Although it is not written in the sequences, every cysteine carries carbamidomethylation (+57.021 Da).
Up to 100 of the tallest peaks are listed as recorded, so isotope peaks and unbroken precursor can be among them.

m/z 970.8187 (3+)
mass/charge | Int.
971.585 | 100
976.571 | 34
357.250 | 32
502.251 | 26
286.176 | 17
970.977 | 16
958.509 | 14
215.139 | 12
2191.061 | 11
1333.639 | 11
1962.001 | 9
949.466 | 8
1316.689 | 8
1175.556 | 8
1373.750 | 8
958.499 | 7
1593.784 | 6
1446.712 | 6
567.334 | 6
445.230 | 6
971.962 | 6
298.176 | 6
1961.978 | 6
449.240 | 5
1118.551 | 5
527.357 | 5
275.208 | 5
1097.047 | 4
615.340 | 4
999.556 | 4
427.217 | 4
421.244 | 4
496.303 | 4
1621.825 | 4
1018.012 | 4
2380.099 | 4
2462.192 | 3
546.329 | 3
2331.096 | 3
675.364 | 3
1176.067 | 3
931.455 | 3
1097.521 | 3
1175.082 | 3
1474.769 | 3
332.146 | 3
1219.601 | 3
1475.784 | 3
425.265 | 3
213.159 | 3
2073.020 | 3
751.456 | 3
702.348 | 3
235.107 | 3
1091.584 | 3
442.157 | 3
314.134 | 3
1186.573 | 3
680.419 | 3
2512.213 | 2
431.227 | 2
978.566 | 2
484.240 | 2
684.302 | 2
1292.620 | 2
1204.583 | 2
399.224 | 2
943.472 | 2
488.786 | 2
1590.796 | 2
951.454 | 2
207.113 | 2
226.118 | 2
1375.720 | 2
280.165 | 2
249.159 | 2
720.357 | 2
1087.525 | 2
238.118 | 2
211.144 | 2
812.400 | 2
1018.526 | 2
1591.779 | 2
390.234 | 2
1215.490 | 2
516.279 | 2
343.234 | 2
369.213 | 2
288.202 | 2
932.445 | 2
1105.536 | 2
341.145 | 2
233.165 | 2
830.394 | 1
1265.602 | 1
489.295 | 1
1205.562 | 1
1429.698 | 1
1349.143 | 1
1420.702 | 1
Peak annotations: y2 +IR (288.202); y3 +H (425.265); y4 +A (496.303); y5 +A (567.334); y6 +L (680.419); y7 +A (751.456); y9 +PQ (976.571); y9++ (488.786); y10 +D (1091.584); y12 +PQ (1316.689); y13 +G (1373.750); y14 +T (1474.769); y15 +F (1621.825); y20 (2191.061); y22++ +GT (1175.082); y23 +I (2462.192); b2 +TL (215.139); b3 +A (286.176); b4 +Y (449.240); y18-NH3 (1961.978); y20-NH3++ (1087.525); y22-H2O (2331.096); b4-H2O (431.227); a4 (421.244); int(TPD) (314.134); int(PQD) (341.145); int(IGTP) (369.213); int(PDND) (442.157); y14 isotope (1475.784)
Proposed peptide: TLAYIGTPDNDQFTGPQDPQALAAHIR
Reliability: firm, 99%
Modifications: none | Molecular formula: C128H196N36O42 | Bond coverage: 17 of 26 | Organism: Verticillium dahliae | Neutral mass: 2909.434 Da | Order taken from the database: T1-L2, G6-T7, P8-Q12, P16-Q17, P19-Q20, I26-R27

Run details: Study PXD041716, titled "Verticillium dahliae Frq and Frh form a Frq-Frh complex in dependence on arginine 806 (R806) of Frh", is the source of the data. The material is from Verticillium dahliae JR2. The sample: strain: JR2; material: mycelium; medium: simulated xylem medium; time: 2 days; extract: GFP pull-down eluate. Cleavage enzyme: trypsin. Instrument for these spectra: Q Exactive HF. Fragment m/z values are singly charged equivalents where a charge could be assigned, and as recorded otherwise.